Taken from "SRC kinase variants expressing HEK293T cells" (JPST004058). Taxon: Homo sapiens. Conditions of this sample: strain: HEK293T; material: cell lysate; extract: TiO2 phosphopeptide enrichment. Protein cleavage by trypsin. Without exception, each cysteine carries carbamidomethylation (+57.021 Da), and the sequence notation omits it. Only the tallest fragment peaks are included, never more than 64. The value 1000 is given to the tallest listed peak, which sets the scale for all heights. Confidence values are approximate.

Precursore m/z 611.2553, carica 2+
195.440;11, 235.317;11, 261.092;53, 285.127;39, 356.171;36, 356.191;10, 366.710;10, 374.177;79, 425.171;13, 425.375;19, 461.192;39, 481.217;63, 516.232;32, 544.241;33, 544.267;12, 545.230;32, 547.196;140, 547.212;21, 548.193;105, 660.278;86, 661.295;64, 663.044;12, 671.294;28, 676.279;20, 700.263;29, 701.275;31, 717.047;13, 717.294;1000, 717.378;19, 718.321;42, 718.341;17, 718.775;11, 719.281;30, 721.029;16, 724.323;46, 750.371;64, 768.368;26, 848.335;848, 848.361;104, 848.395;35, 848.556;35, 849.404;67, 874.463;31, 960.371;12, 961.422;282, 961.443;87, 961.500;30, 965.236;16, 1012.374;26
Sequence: EMLMGIY[Phospho]ER
Probability correct: 99%
Next best: nothing close
Mods: phosphorylation on Y7
Monoisotopic mass: 1220.4971 Da
Error: -0.8 ppm
Intensity explained: 67%
Protein match: IQ motif and SEC7 domain-containing protein 1 (IQSEC1, Q6DN90)
Organism: Homo sapiens
Observed mass: 1220.496 Da
Order not fixed by the main ion series: E1-M2, Y7-R9
Marked peaks:
- 717.294: y5
- 848.335: y6
- 961.422: y7
- 547.196: y3
- 660.278: y4
- 374.177: b3
- 481.217: y7(2+)
- 261.092: b2
- 356.171: b3-H2O
- 700.263: y5-NH3